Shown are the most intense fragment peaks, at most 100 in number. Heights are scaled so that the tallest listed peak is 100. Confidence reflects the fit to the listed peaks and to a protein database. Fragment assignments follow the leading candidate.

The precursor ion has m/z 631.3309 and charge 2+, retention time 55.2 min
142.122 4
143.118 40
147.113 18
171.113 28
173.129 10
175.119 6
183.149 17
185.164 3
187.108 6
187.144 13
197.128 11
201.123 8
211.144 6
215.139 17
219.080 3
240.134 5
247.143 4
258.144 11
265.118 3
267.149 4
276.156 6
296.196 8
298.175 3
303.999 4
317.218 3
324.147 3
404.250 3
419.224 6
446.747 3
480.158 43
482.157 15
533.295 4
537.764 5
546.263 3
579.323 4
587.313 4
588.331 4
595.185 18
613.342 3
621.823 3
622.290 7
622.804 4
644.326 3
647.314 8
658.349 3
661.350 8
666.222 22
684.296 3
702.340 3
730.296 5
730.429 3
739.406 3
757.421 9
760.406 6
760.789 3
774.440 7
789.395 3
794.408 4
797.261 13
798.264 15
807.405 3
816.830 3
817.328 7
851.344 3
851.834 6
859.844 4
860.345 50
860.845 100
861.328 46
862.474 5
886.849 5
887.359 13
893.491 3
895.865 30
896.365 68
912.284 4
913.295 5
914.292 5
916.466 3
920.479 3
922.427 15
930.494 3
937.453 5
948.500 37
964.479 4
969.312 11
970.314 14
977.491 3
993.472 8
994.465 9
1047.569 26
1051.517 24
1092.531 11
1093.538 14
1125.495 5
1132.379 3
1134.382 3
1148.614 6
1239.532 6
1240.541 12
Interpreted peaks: y1 at 175.119, a2 at 183.149, b2 at 211.144, b3 at 298.175, y5 at 546.263, y6 at 647.314, y9 at 964.479, y10 at 1051.517
Sequence: PISGFITGDQAR, probability 0.40; alternatively anything else, probability 0.60
Observed mass: 1260.647 Da

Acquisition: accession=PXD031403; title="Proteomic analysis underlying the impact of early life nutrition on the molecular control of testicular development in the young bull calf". Sample source (organism): Bos taurus. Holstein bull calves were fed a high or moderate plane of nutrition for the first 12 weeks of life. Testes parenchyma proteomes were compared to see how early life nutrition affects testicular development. Sample conditions: material: testes parenchyma. Digestion was done with trypsin. Recorded with HCD fragmentation (instrument: Q Exactive).